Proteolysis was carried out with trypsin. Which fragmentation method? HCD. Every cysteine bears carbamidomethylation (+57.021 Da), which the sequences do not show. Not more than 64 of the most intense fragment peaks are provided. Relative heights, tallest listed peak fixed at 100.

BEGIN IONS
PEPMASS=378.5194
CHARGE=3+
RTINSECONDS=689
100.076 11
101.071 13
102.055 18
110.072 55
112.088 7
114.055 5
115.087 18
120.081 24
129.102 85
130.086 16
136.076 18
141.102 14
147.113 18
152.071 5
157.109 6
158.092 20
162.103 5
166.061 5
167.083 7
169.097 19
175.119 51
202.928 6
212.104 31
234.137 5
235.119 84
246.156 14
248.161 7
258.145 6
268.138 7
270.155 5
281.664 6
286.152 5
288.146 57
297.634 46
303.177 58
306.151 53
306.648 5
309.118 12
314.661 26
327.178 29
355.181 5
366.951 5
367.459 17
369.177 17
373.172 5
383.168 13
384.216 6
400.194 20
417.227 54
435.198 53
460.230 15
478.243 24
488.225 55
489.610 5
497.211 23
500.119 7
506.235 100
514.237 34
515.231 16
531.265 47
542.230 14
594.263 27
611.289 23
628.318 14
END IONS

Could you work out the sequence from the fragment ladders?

Precursor record: m/z 378.5194 | charge 3+ | neutral mass 1132.536 Da.

y-ion series, C-terminus onward, starting at 19.018 (water plus a proton):
y1 175.119: +156.101 = R
y2 246.156: +71.037 = A
y3 303.177: +57.021 = G
y5 531.265: +228.088 = a gap that fits M + P, or N + N (order open)
y6 628.318: +97.053 = P
Between the last y ion and the whole peptide (MH+): 505.23 = an open gap

b ladder, starting at 1.007 for a proton, read from the N-terminus:
b2 235.119: +234.112 = a gap that fits A + Y, or F + S, or H + P (order open)
b4 435.198: +200.079 = a gap that fits A + E (order open)
b5 506.235: +71.037 = A

That gives [234.112 Da][200.079 Da]AP[228.088 Da]GAR; these steps do not settle the rest.

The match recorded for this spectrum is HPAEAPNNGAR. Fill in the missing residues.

234.112: HP, 234.112 by calculation
200.079: AE, 200.080 by calculation
228.088: NN, 228.086 by calculation
Total: 1132.537 Da calculated, 1132.536 Da from the precursor.

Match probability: 99%
Explained peaks: 506.235 [b5+], 235.119 [b2+], 303.177 [y3+], 288.146 [b3-H2O+], 110.072 [imm(H)], 488.225 [b5-H2O+], 435.198 [b4+], 175.119 [y1+], 531.265 [y5+], 514.237 [y5-NH3+], 212.104 [int. PN], 314.661 [y6++], 478.243 [a5+], 611.289 [y6-NH3+], 400.194 [y4-NH3+], 158.092 [y1-NH3+], 169.097 [int. PA], 102.055 [imm(E)], 369.177 [int. PAEA], 246.156 [y2+], 141.102 [int. PA-CO], 628.318 [y6+], 383.168 [int. PNNG], 112.088 [imm(R-NH3)], 157.109 [y1-H2O+], 286.152 [y3-NH3+]